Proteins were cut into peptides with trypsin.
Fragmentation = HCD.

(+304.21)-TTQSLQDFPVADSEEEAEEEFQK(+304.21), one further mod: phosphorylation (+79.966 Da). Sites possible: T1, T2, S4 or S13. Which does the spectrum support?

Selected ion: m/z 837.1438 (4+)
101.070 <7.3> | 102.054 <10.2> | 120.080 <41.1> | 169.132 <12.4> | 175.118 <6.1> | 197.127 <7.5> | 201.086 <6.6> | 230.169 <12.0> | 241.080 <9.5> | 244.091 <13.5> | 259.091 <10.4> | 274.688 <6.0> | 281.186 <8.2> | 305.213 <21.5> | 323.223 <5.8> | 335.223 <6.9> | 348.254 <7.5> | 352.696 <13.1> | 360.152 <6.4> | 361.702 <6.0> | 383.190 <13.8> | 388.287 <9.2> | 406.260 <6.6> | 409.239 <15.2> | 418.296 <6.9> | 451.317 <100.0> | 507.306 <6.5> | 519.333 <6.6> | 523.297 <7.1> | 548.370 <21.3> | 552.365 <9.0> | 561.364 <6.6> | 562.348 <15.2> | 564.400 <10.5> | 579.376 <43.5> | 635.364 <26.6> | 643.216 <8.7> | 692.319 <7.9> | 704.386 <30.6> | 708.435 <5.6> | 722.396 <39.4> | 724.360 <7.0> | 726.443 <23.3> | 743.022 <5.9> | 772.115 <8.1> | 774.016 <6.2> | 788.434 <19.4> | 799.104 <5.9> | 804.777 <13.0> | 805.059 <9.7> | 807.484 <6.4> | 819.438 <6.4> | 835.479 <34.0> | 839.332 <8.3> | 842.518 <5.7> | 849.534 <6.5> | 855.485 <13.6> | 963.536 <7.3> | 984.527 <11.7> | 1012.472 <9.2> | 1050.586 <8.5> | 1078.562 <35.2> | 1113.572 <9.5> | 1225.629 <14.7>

Localized to S13: (+304.21)-TTQSLQDFPVADS(+79.97)EEEAEEEFQK(+304.21). When tested against b4+ at 722.396, b5+ at 835.479 and b7+ at 1078.562, the placement at S13 holds and the placement at S4 does not. Supporting ion data: b4+ at 722.396, b5+ at 835.479 and b7+ at 1078.562. Fit: S13, not T2. The fragment evidence, b4+ at 722.396, b5+ at 835.479 and b7+ at 1078.562, agrees with S13 but not with T1.

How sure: 0.99
Fragment assignments: imm(Q) at 101.070; imm(E) at 102.054; imm(F) at 120.080; PV-CO internal at 169.132; PV internal at 197.127; EA internal at 201.086; EE-H2O internal at 241.080; QD internal at 244.091; EE internal at 259.091; intact tag at 305.213; DFP internal at 360.152; PVAD internal at 383.190; b1+ at 406.260; y1+ at 451.317; b2+ at 507.306; y2-H2O+ at 561.364; y2-NH3+ at 562.348; y2+ at 579.376; b3+ at 635.364; b4-H2O+ at 704.386; y3-H2O+ at 708.435; b4+ at 722.396; y3+ at 726.443; a5+ at 807.484; b5+ at 835.479; y4+ at 855.485; b6+ at 963.536; y5+ at 984.527; b7+ at 1078.562; y6+ at 1113.572; b8+ at 1225.629